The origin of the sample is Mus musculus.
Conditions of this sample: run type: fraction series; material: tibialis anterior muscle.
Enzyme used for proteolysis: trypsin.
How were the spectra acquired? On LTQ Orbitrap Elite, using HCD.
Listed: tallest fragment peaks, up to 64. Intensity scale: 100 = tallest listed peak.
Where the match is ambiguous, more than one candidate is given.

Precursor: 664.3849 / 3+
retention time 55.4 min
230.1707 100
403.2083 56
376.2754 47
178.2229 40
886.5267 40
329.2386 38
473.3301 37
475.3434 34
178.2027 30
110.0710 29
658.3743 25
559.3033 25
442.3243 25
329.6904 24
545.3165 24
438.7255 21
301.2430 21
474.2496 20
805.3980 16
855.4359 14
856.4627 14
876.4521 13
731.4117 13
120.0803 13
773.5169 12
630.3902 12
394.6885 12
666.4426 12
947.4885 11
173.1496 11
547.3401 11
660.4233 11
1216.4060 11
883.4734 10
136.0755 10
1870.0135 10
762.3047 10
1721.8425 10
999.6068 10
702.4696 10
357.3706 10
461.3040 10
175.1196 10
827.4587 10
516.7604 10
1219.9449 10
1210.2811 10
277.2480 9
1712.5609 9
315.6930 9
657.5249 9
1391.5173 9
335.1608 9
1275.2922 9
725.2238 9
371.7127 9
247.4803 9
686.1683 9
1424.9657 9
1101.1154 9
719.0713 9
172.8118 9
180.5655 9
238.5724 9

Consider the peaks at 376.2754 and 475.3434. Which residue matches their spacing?
For a gap of 99.0680, the match is valine (V), with residue mass 99.0684.

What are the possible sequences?
[TMT6plex]-SQNVM[Oxidation]AAASIANIVK[TMT6plex] - confident

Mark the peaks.
376.2754,y1
475.3434,y2
702.4696,y4
773.5169,y5
559.3033,b3
658.3743,b4
805.3980,b5
876.4521,b6
947.4885,b7
230.1707,cleaved tag